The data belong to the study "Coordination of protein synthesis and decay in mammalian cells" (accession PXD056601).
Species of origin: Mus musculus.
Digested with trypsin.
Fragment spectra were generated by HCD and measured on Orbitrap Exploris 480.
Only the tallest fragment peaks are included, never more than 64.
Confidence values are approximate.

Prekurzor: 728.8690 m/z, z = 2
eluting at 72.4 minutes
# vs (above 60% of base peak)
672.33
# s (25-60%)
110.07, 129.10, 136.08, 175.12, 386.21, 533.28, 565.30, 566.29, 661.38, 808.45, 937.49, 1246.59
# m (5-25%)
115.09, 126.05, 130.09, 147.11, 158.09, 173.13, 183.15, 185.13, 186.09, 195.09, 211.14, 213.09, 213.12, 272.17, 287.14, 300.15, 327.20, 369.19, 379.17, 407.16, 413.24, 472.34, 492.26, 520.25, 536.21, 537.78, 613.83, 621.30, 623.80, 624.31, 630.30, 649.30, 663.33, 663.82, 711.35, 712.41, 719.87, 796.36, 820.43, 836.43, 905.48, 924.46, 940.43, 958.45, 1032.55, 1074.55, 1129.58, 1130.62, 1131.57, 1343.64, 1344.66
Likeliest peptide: LPDGHEFKFPNR, 99%
Precursor mass error: -1.7 ppm
Matched intensity: 67%
Bonds covered: 10 of 11
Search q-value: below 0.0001
Neutral mass: 1455.723 Da
Order not fixed by the main ion series: P10-N11
Interpreted peaks: 110.07 H immonium; 158.09 y1-NH3; 175.12 y1; 183.15 a2; 195.09 internal GH; 211.14 b2; 213.09 internal PD; 369.19 y3-NH3; 386.21 y3; 492.26 a5; 520.25 b5; 533.28 y4; 537.78 y8^2; 566.29 y9^2; 621.30 a6; 623.80 y10^2; 624.31 y10^2 iso1; 649.30 b6; 661.38 y5; 663.33 y11-H2O^2; 663.82 y11-NH3^2; 672.33 y11^2; 719.87 precursor-H2O^2; 796.36 b7; 808.45 y6; 924.46 b8; 937.49 y7; 1074.55 y8; 1131.57 y9; 1246.59 y10; 1343.64 y11